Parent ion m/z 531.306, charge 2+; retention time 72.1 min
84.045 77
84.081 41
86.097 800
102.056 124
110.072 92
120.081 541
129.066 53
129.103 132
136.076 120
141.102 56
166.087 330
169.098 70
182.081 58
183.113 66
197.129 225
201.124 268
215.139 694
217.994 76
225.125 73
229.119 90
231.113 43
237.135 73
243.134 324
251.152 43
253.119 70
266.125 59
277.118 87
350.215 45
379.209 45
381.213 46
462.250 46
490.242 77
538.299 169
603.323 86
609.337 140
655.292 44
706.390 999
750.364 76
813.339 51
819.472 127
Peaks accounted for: 84.045 -> immonium E-H2O | 86.097 -> immonium L/I | 102.056 -> a1 | 136.076 -> immonium Y | 141.102 -> PA-CO internal | 169.098 -> PA internal | 183.113 -> LS-H2O internal | 201.124 -> LS internal | 215.139 -> a2 | 225.125 -> b2-H2O | 243.134 -> b2 | 538.299 -> y4 | 609.337 -> y5 | 706.390 -> y6 | 819.472 -> y7
Candidate sequences:
* EILPAYLSR (confidence 0.99)
Mods: none; Monoisotopic mass: 1060.5917 Da; Share of listed intensity explained: 62%; Bonds covered: 4 of 8; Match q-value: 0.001; Protein match: Ral GTPase-activating protein subunit beta (RALGAPB, Q86X10); Residues the ladder does not order: E1-I2, Y6-R9

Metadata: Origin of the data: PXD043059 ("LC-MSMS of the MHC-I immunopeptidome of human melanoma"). Species of origin: Homo sapiens. Sample details: extract: MHC class I immunoprecipitated peptides. Peptides analyzed as is, no protease digest. Tandem mass spectra were obtained on orbitrap.